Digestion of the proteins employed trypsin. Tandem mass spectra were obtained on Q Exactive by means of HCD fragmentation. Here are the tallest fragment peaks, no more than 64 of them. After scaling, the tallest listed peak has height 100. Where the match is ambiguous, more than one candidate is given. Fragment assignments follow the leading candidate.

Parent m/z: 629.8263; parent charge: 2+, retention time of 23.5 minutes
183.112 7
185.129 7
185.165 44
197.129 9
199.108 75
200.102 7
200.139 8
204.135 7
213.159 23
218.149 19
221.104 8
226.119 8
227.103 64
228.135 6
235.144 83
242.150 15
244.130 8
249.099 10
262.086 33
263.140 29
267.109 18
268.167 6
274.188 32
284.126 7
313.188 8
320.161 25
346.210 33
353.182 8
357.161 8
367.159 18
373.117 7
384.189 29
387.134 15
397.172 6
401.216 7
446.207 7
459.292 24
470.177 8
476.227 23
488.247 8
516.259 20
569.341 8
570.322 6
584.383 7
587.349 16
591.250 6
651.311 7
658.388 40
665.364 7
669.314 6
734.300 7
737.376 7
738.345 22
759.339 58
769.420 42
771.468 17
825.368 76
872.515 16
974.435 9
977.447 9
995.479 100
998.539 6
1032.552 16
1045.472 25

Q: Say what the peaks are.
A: {"y2": 218.15, "y4": 346.21, "y5": 459.29, "y6": 587.35, "y7": 658.39, "y8": 771.47, "y9": 872.52, "y10": 1032.55, "b2": 227.10, "b3": 387.13, "y2-H2O": 200.14, "y6-NH3": 570.32, "b4-H2O": 470.18, "a2": 199.11, "int GAA": 200.10, "int LGA": 242.15, "int LAQ": 313.19, "int C[Carbamidomethyl]TLA": 446.21}

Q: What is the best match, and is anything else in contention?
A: PEC[Carbamidomethyl]TLAQLGAAK, probability 99%

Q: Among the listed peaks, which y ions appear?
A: y2, y4, y5, y6, y7, y8, y9 and y10.

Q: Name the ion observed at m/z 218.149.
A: m/z 218.149: y2, the last 2 residues (AK), charge 1+.

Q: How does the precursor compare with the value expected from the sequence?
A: Compared with the calculated m/z (629.8266), the error amounts to -0.5 ppm.